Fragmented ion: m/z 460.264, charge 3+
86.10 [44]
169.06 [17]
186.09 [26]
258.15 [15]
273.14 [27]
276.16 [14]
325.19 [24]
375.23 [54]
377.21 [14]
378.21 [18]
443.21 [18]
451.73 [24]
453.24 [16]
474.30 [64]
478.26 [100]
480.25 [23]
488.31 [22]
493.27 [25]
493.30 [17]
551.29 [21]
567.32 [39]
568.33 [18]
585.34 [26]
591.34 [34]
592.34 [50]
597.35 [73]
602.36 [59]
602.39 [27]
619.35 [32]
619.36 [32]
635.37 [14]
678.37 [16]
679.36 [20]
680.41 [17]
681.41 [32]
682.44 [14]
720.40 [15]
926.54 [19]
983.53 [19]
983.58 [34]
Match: GQPLGPAGVQVSLR (confidence 0.90)
Modifications: none
Formula: C60H103N19O18
Matched intensity: 36%
Backbone bonds with an ion: 5 of 13
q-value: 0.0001
Observed mass: 1377.770 Da
What each peak is:
| m/z | ion |
|---|---|
| 169.06 | b2-NH3 |
| 186.09 | b2 |
| 325.19 | internal PAGV |
| 375.23 | y3 |
| 378.21 | b4-H2O |
| 453.24 | b5 |
| 474.30 | y4 |
| 493.27 | internal PLGPAG |
| 585.34 | y5-NH3 |
| 597.35 | y12^2 |
| 602.36 | y5 |
| 926.54 | y9 |

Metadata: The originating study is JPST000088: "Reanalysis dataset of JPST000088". The sample was sourced from Homo sapiens. Raw data were re-searched with three search engines and a combined score under target-decoy FDR control. Runs are repeated analyses of the same fibroblast line, with no experimental groups. Enzyme: trypsin. The experiment used TripleTOF 5600 as its mass spectrometer.